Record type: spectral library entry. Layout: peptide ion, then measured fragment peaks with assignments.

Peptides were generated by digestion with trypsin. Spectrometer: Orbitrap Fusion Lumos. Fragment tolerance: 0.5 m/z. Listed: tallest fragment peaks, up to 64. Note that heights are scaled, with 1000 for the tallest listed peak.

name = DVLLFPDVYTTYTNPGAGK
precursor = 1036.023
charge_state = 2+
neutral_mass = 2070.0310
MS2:
mz 215.15 intens 169 b2
mz 328.18 intens 553 b3
mz 429.28 intens 332 y5
mz 441.32 intens 206 b4
mz 543.38 intens 134 y6
mz 644.32 intens 187 y7
mz 689.76 intens 117
mz 732.13 intens 127
mz 742.54 intens 152 y14^2
mz 758.45 intens 119
mz 768.15 intens 215
mz 775.43 intens 157
mz 784.57 intens 154
mz 797.30 intens 117
mz 802.91 intens 124
mz 807.54 intens 179 y8
mz 816.24 intens 146 y15^2
mz 819.40 intens 134
mz 822.28 intens 238
mz 828.45 intens 155
mz 835.56 intens 119
mz 839.44 intens 166
mz 841.55 intens 205
mz 857.46 intens 155
mz 863.00 intens 161
mz 866.60 intens 121
mz 868.50 intens 149
mz 872.36 intens 224
mz 874.55 intens 174
mz 877.82 intens 146
mz 884.32 intens 131
mz 885.61 intens 142
mz 895.00 intens 132
mz 898.59 intens 198
mz 902.51 intens 206
mz 908.47 intens 327 y9
mz 914.48 intens 175
mz 917.62 intens 223
mz 921.95 intens 199
mz 923.61 intens 119
mz 924.72 intens 225
mz 929.29 intens 198 y17^2
mz 933.07 intens 187
mz 935.96 intens 162
mz 939.51 intens 229
mz 951.17 intens 161
mz 956.67 intens 173
mz 971.65 intens 225
mz 977.77 intens 127
mz 981.71 intens 154
mz 986.66 intens 171
mz 991.53 intens 247 y10-H2O
mz 995.56 intens 162
mz 999.41 intens 259
mz 1004.61 intens 202
mz 1009.59 intens 192 y10
mz 1021.36 intens 185
mz 1025.54 intens 190
mz 1055.51 intens 125
mz 1172.71 intens 282 y11
mz 1195.60 intens 119
mz 1271.67 intens 166 y12
mz 1483.81 intens 1000 y14
mz 1630.90 intens 210 y15
Confidence in the match: confident, 99%

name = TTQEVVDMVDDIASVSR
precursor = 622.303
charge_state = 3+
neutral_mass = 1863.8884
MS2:
mz 259.06 intens 199
mz 386.06 intens 140
mz 407.94 intens 298
mz 410.20 intens 148
mz 426.86 intens 170
mz 448.23 intens 334 y4
mz 460.18 intens 187 b4
mz 473.24 intens 143
mz 480.61 intens 150
mz 486.02 intens 165
mz 488.25 intens 146
mz 494.05 intens 195
mz 497.13 intens 141
mz 501.18 intens 159
mz 505.00 intens 208
mz 507.99 intens 185
mz 509.18 intens 228
mz 512.78 intens 200
mz 519.29 intens 766 y5
mz 522.40 intens 164
mz 526.89 intens 149
mz 529.93 intens 137
mz 531.99 intens 168
mz 535.02 intens 155
mz 537.03 intens 197
mz 541.13 intens 195
mz 543.04 intens 144
mz 544.25 intens 188
mz 546.98 intens 250 y10^2
mz 549.11 intens 230
mz 551.29 intens 270
mz 553.11 intens 176
mz 556.44 intens 189
mz 557.85 intens 161
mz 559.15 intens 373
mz 560.96 intens 212
mz 563.42 intens 204
mz 568.42 intens 139
mz 571.48 intens 194
mz 576.13 intens 154
mz 576.91 intens 278
mz 581.40 intens 619
mz 585.86 intens 382
mz 586.91 intens 168
mz 590.47 intens 155
mz 592.48 intens 134
mz 595.67 intens 185
mz 603.99 intens 1000 y11^2
mz 604.83 intens 527
mz 612.48 intens 181
mz 613.67 intens 409
mz 632.46 intens 209 y6
mz 639.84 intens 384
mz 640.67 intens 215
mz 658.39 intens 184 b6
mz 737.46 intens 172
mz 747.39 intens 304 y7
mz 755.45 intens 144
mz 773.28 intens 343 b7
mz 808.48 intens 137
mz 862.41 intens 703 y8
mz 886.43 intens 152 b8-H2O
mz 904.43 intens 292 b8
mz 961.64 intens 188
Confidence in the match: confident, 99%

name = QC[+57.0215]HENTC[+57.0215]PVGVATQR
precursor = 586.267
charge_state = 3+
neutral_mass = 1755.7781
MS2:
mz 169.13 intens 98
mz 197.15 intens 24
mz 346.39 intens 21
mz 354.84 intens 29
mz 363.04 intens 24
mz 367.93 intens 60
mz 376.84 intens 145 b6-H2O^2
mz 385.42 intens 114
mz 394.15 intens 79
mz 394.87 intens 34
mz 402.51 intens 37
mz 404.24 intens 50 y3
mz 411.43 intens 61
mz 414.41 intens 185 y8^2
mz 420.40 intens 89
mz 434.45 intens 31
mz 442.84 intens 76
mz 447.98 intens 29
mz 451.75 intens 112
mz 456.98 intens 109 b7-H2O^2
mz 460.36 intens 28
mz 465.87 intens 68 b7^2
mz 468.75 intens 29
mz 475.30 intens 188 y4
mz 494.04 intens 23
mz 505.47 intens 43
mz 514.40 intens 30 b8^2
mz 530.36 intens 90
mz 534.20 intens 34
mz 537.30 intens 28
mz 541.31 intens 22
mz 549.94 intens 30
mz 569.35 intens 21
mz 574.36 intens 107 y5
mz 578.41 intens 26
mz 614.36 intens 31 y6-NH3
mz 631.38 intens 1000 y6
mz 652.26 intens 49 b5-NH3
mz 669.26 intens 54 b5
mz 709.41 intens 23
mz 730.46 intens 208 y7
mz 735.25 intens 72
mz 752.30 intens 110 b6-H2O
mz 753.25 intens 49
mz 770.26 intens 124 b6
mz 773.40 intens 25
mz 804.35 intens 29
mz 810.52 intens 27 y8-NH3
mz 821.37 intens 56
mz 822.31 intens 24
mz 827.55 intens 804 y8
mz 833.58 intens 30
mz 839.38 intens 100
mz 868.44 intens 24
mz 885.39 intens 41
mz 895.33 intens 49
mz 902.45 intens 36
mz 912.33 intens 158 b7-H2O
mz 913.32 intens 69
mz 930.35 intens 328 b7
mz 962.60 intens 30
mz 987.59 intens 36 y9
mz 1059.64 intens 24
mz 1183.57 intens 26 b10
Confidence in the match: confident, 99%

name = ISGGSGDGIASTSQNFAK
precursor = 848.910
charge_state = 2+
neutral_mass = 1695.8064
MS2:
mz 218.20 intens 38 y2
mz 356.18 intens 56
mz 365.29 intens 43 y3
mz 374.20 intens 52 a5
mz 384.27 intens 30 b5-H2O
mz 413.28 intens 31
mz 431.31 intens 30 a6
mz 443.19 intens 44
mz 461.21 intens 65
mz 469.28 intens 28
mz 479.36 intens 77 y4
mz 482.19 intens 31
mz 498.23 intens 28
mz 500.25 intens 59
mz 516.43 intens 36
mz 518.32 intens 40
mz 526.26 intens 42
mz 544.30 intens 41
mz 556.30 intens 31 b7-H2O
mz 574.37 intens 43 b7
mz 585.35 intens 42
mz 589.35 intens 40 y5-H2O
mz 595.31 intens 52
mz 597.35 intens 31
mz 603.29 intens 87 a8
mz 607.36 intens 58 y5
mz 613.31 intens 90 b8-H2O
mz 631.34 intens 94 b8
mz 638.30 intens 32
mz 648.42 intens 32 y13^2
mz 665.33 intens 34
mz 681.19 intens 28
mz 684.31 intens 45
mz 694.40 intens 135 y6
mz 699.38 intens 32
mz 702.37 intens 45
mz 708.45 intens 32
mz 716.44 intens 59 a9
mz 726.36 intens 52 b9-H2O
mz 736.43 intens 35
mz 738.57 intens 51
mz 744.42 intens 43 b9
mz 748.98 intens 32 y16^2
mz 774.36 intens 28
mz 778.50 intens 31 y7-NH3
mz 784.18 intens 36
mz 792.60 intens 35 y17^2
mz 795.49 intens 160 y7
mz 831.34 intens 43
mz 840.61 intens 32
mz 864.49 intens 47 y8-H2O
mz 882.49 intens 490 y8
mz 935.52 intens 82 y9-H2O
mz 953.52 intens 1000 y9
mz 1066.64 intens 126 y10
mz 1105.66 intens 32 y11-H2O
mz 1123.66 intens 338 y11
mz 1238.66 intens 124 y12
mz 1278.72 intens 34 y13-NH3
mz 1295.71 intens 224 y13
mz 1382.72 intens 101 y14
mz 1439.81 intens 41 y15
mz 1496.75 intens 133 y16
mz 1583.84 intens 74 y17
Confidence in the match: confident, 99%

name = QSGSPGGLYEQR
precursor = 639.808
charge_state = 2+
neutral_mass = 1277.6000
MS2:
mz 171.13 intens 13
mz 175.21 intens 18 y1
mz 188.18 intens 18
mz 198.10 intens 26 b2-H2O
mz 216.18 intens 36 b2
mz 255.18 intens 13
mz 273.13 intens 18
mz 283.14 intens 10
mz 297.27 intens 28
mz 303.24 intens 58 y2
mz 314.17 intens 14
mz 315.17 intens 49
mz 324.16 intens 22
mz 325.19 intens 42
mz 342.20 intens 80 b4-H2O
mz 343.15 intens 41
mz 360.20 intens 46 b4
mz 412.15 intens 17
mz 432.26 intens 47 y3
mz 451.49 intens 14
mz 460.46 intens 422 y8^2
mz 488.45 intens 11
mz 494.78 intens 13
mz 497.35 intens 18
mz 503.89 intens 30 y9^2
mz 523.35 intens 22 y10-H2O^2
mz 525.48 intens 15
mz 536.28 intens 21
mz 550.30 intens 32
mz 553.35 intens 11
mz 554.24 intens 30 b7-NH3
mz 560.30 intens 10
mz 572.32 intens 11
mz 578.46 intens 15
mz 581.76 intens 12
mz 592.69 intens 28
mz 595.37 intens 113 y4
mz 613.31 intens 40
mz 617.33 intens 10
mz 622.06 intens 114
mz 631.06 intens 663 precursor-H2O^2
mz 634.66 intens 13
mz 666.45 intens 10
mz 667.39 intens 19
mz 708.45 intens 48 y5
mz 765.45 intens 120 y6
mz 804.52 intens 22 y7-H2O
mz 822.47 intens 222 y7
mz 901.51 intens 11
mz 902.57 intens 35 y8-NH3
mz 919.51 intens 1000 y8
mz 958.43 intens 36 b10-H2O
mz 969.42 intens 24
mz 1006.53 intens 86 y9
mz 1045.57 intens 14
mz 1063.55 intens 307 y10
mz 1086.54 intens 12
mz 1132.70 intens 16
mz 1150.63 intens 115 y11
Confidence in the match: confident, 99%